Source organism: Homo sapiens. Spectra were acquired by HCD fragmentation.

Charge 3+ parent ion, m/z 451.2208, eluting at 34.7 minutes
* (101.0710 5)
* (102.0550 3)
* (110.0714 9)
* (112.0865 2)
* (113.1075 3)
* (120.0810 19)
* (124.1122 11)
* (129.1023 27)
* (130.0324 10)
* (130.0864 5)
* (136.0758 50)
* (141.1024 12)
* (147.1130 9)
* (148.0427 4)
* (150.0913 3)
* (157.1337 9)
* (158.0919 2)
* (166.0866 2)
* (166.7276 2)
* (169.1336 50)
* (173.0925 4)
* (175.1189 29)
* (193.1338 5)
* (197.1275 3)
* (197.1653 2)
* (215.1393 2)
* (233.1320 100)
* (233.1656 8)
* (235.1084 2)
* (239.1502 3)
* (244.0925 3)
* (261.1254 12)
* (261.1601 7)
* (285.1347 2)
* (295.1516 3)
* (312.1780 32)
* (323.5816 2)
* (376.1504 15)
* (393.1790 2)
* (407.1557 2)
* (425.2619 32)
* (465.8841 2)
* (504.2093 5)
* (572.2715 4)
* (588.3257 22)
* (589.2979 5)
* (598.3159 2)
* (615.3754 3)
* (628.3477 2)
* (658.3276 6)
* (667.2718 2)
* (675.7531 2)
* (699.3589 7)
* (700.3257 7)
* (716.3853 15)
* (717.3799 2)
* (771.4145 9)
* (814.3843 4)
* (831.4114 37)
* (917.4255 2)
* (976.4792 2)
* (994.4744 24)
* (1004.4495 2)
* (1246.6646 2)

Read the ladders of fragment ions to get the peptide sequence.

Neutral precursor mass: 1350.641 Da, from m/z 451.2208 at charge 3+.

Start at 19.018 (water plus a proton) and follow the y series from the C-terminus:
y1 175.1189: +156.1011 = R
y2 312.1780: +137.0591 = H
y3 425.2619: +113.0839 = L/I
y4 588.3257: +163.0638 = Y
y5 716.3853: +128.0596 = Q
y6 831.4114: +115.0261 = D
y7 994.4744: +163.0630 = Y
From the final y ion to the whole peptide (MH+): 357.17 = a gap, left open

These steps get as far as <357.17>YDQYLHR, leaving the gaps open. Mass does not tell L from I, so L stands for either.

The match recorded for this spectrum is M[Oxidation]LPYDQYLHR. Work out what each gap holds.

The gap of 357.17 is M[Oxidation]LP, calculated 357.172.
Total: 1350.639 Da calculated, 1350.641 Da from the precursor.

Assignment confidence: 99%
Matched peaks:
immonium Q 101.0710
immonium H 110.0714
immonium R-NH3 112.0865
immonium Y 136.0758
y1-NH3 158.0919
y1 175.1189
b2-CH4SO 197.1275
a2 233.1320
int. DQ 244.0925
b2 261.1254
y2-NH3 295.1516
y2 312.1780
int. PYD 376.1504
int. YDQ 407.1557
y3 425.2619
int. PYDQ 504.2093
b5-CH4SO 572.2715
y4 588.3257
int. PYDQY 667.2718
y5-NH3 699.3589
b6-CH4SO 700.3257
y5 716.3853
y6-NH3 814.3843
y6 831.4114
b8-CH4SO 976.4792
y7 994.4744